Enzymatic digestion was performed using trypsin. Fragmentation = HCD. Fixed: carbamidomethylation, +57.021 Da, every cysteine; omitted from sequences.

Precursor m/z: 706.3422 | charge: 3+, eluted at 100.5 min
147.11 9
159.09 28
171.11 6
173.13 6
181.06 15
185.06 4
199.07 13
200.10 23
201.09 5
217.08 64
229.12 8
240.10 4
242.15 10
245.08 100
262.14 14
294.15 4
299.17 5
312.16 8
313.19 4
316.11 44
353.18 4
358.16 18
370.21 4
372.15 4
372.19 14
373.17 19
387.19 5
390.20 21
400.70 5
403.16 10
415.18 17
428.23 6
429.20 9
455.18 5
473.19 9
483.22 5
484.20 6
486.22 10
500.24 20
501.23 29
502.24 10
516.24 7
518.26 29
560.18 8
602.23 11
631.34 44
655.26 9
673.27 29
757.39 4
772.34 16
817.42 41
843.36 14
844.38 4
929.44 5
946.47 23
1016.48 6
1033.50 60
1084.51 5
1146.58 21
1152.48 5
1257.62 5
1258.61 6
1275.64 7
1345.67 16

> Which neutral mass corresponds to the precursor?
Neutral mass: 2116.005 Da; formula: (m/z − 1.00728) × 3.

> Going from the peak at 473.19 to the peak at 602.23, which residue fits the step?
Peak-to-peak difference 129.04; matches glutamate (E), residue mass 129.04.

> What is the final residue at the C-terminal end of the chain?
That is lysine (K).

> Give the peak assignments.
{"y1": 147.11, "imm W": 159.09, "internal AV": 171.11, "internal AQ": 200.10, "internal EA": 201.09, "a2": 217.08, "internal ID": 229.12, "internal QL": 242.15, "b2": 245.08, "y2": 262.14, "internal VAQ": 299.17, "internal AQL": 313.19, "internal DEA": 316.11, "b3": 358.16, "internal LQQ": 370.21, "y3-H2O": 372.19, "y3-NH3": 373.17, "y3": 390.20, "y6-NH3^2+": 400.70, "internal SEW": 403.16, "internal DEAV": 415.18, "internal WLQ": 428.23, "internal IDEA": 429.20, "b4-H2O": 455.18, "b4": 473.19, "y4-H2O": 500.24, "y4-NH3": 501.23, "internal LSEW": 516.24, "y4": 518.26, "b5": 602.23, "y5": 631.34, "b6-H2O": 655.26, "b6": 673.27, "b7": 772.34, "y6": 817.42, "y7-NH3": 929.44, "y7": 946.47, "y8": 1033.50, "b10": 1084.51, "y9": 1146.58, "y10-NH3": 1257.62, "y11": 1345.67}

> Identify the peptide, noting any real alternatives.
DEIDEAVAQLSEWLQQDK (confidence 0.99)

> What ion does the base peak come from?
m/z 245.08 is identified as b2, representing the first 2 residues (DE), charge 1+.

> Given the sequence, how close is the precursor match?
The calculated m/z is 706.3393, so the error is +4.1 ppm.

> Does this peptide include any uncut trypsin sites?
No, none.